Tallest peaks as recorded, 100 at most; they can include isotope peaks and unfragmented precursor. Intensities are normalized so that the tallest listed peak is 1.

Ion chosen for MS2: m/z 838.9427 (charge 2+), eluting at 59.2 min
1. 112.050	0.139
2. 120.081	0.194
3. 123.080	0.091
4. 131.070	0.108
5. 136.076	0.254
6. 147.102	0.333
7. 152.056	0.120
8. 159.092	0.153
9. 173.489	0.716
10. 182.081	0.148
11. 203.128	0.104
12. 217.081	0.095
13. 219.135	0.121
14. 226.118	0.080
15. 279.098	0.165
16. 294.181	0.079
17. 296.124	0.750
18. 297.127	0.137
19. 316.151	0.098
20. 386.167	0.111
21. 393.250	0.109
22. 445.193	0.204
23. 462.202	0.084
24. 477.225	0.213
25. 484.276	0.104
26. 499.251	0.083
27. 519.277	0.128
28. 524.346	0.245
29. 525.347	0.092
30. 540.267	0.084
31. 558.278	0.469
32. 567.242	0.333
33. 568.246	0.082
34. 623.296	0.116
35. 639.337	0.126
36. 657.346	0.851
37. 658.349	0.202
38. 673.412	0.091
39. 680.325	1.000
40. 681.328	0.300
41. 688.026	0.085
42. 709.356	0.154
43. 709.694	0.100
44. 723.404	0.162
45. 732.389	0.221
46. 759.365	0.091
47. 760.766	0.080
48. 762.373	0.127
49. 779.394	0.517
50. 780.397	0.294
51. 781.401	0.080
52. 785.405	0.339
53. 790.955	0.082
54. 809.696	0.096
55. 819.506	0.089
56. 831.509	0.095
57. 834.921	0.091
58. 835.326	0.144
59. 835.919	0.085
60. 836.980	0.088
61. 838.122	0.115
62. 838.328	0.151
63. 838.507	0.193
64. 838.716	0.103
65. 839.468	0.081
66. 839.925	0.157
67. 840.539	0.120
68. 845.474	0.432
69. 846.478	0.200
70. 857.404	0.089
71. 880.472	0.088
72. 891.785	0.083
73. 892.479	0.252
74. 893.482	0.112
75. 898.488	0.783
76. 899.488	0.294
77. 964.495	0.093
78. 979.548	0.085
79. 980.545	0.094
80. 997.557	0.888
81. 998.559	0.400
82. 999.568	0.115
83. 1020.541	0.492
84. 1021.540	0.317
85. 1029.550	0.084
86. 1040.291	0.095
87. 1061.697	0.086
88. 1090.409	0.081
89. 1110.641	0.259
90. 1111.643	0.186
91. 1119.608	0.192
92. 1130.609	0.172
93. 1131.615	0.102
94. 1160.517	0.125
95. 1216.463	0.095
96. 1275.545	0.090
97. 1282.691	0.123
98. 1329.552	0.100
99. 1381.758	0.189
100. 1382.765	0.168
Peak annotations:
136.08  imm(Y)
182.08  y(1)
217.08  b(2)
279.10  y(2)-NH3
296.12  y(2)
297.13  y(2) iso1
316.15  b(3)
386.17  DGVN internal
445.19  b(4)
540.27  b(5)-H2O
558.28  b(5)
567.24  y(5)
568.25  y(5) iso1
639.34  b(6)-H2O
657.35  b(6)
658.35  b(6) iso1
680.33  y(6)
681.33  y(6) iso1
762.37  y(7)-NH3
779.39  y(7)
780.40  y(7) iso1
781.40  y(7) iso2
785.41  b(7)
880.47  b(8)-H2O
892.48  y(8)
893.48  y(8) iso1
898.49  b(8)
899.49  b(8) iso1
979.55  b(9)-H2O
980.55  b(9)-H2O iso1
997.56  b(9)
998.56  b(9) iso1
999.57  b(9) iso2
1020.54  y(9)
1021.54  y(9) iso1
1110.64  b(10)
1111.64  b(10) iso1
1119.61  y(10)
1282.69  b(12)
1381.76  b(13)
1382.77  b(13) iso1
Top candidate: SEVELVQLVIDGVNY [50%]; or SEVELVQIVIDGVNY [50%]
The I/L forms fit the peaks equally well.
Precursor neutral mass: 1675.871 Da

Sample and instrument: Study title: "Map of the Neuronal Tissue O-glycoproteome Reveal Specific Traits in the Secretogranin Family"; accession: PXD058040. Biological source: Homo sapiens. Conditions of this sample: strain: SH-SY5Y; material: conditioned culture medium (secretome); genotype: wild type; medium: serum-free RPMI. Protease for the digest: trypsin. MS2 spectra: HCD, acquired on Orbitrap Fusion.